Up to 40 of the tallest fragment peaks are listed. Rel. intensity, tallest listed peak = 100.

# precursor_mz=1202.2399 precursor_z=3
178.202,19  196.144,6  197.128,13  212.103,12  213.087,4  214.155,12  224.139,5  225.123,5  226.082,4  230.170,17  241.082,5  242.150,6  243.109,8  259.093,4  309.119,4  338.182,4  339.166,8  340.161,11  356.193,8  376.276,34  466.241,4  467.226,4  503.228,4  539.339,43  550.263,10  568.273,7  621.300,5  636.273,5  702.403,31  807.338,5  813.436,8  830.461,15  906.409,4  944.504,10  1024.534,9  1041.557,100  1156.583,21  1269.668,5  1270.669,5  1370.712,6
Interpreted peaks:
376.276,y1
539.339,y2
702.403,y3
830.461,y4
944.504,y5
1041.557,y6
1156.583,y7
1269.668,y8
1370.712,y9
242.150,b2
356.193,b3
813.436,y4-NH3
1024.534,y6-NH3
224.139,b2-H2O
225.123,b2-NH3
338.182,b3-H2O
339.166,b3-NH3
466.241,b4-H2O
467.226,b4-NH3
568.273,b5-NH3
214.155,a2
212.103,int PN
213.087,int DP
241.082,int EE-H2O
243.109,int NQ
259.093,int EE
340.161,int PNQ
503.228,int PNQY
636.273,int PNHTAD
230.170,intact tag
1270.669,y8 13C
Proposed sequence: QLNQTASAPNHTADNGVGAEEETLDPNQYYK(tmt) 90%
PTMs: a TMT 6/10/11-plex tag on K31; Monoisotopic mass: 3603.6917 Da; Precursor error: +1.7 ppm; Explained intensity: 86%; Bond coverage: 11 of 30; Organism: Mus musculus; Observed mass: 3603.698 Da; Order not shown by the fragments: Q1-L2, Q4-E22

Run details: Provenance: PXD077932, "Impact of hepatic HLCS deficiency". The sample was prepared from Mus musculus. Conditions of this sample: run type: fraction series; material: liver; genotype: Hlcs floxed; time: 24 h fasted; tmt mix: eGFP-injected control and iCre-injected Hlcs liver knockout; fraction: 5. Protease: trypsin. Recorded with HCD fragmentation (instrument: Orbitrap Fusion Lumos).